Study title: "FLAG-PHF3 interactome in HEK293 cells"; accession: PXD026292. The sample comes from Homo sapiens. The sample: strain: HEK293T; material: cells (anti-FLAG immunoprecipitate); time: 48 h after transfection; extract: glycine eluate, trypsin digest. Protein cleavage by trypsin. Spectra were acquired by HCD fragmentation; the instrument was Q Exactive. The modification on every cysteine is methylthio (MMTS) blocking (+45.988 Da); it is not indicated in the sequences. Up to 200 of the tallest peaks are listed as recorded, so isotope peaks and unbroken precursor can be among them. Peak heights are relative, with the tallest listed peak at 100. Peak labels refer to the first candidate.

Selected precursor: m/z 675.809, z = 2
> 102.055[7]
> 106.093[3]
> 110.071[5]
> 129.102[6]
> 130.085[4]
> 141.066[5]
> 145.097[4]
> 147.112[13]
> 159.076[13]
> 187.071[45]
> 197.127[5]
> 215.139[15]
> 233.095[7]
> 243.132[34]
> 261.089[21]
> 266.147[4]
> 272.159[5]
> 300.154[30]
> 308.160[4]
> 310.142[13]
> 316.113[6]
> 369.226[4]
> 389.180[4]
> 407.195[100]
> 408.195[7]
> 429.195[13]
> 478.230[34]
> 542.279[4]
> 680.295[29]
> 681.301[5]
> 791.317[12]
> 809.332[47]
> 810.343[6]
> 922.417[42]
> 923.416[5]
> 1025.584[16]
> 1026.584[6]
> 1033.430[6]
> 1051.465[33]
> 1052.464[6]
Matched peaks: 147.112 y1 +K, 310.142 y2 +M(diox), 407.195 y3 +P, 478.230 y4 +A, 680.295 y6 +SD, 809.332 y7 +E, 922.417 y8 +I, 1051.465 y9 +E, 187.071 b2 +GE, 300.154 b3 +I, 429.195 b4 +E, 542.279 b5 +I, 129.102 y1-H2O, 130.085 y1-NH3, 791.317 y7-H2O, 159.076 a2, 272.159 a3, 215.139 int EI-CO, 233.095 int PM(diox)-CO, 243.132 int EI, 261.089 int PM(diox), 102.055 E immonium, 408.195 y3 M+1, 681.301 y6 M+1, 810.343 y7 M+1, 923.416 y8 M+1, 1052.464 y9 M+1
Top hit: GEIEIESDAPM(diox)K
Posterior probability: 90%
Mods: dioxidation on M11
Elemental formula: C55H91N13O24S
Theoretical neutral mass: 1349.6021 Da
Explained intensity: 89%
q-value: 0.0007
Protein: PHD finger protein 3 (PHF3, Q92576)
Residues: 1057-1068
Organism: Homo sapiens
Measured neutral mass: 1349.603 Da
Residues whose order the peaks leave open: G1-E2, S7-D8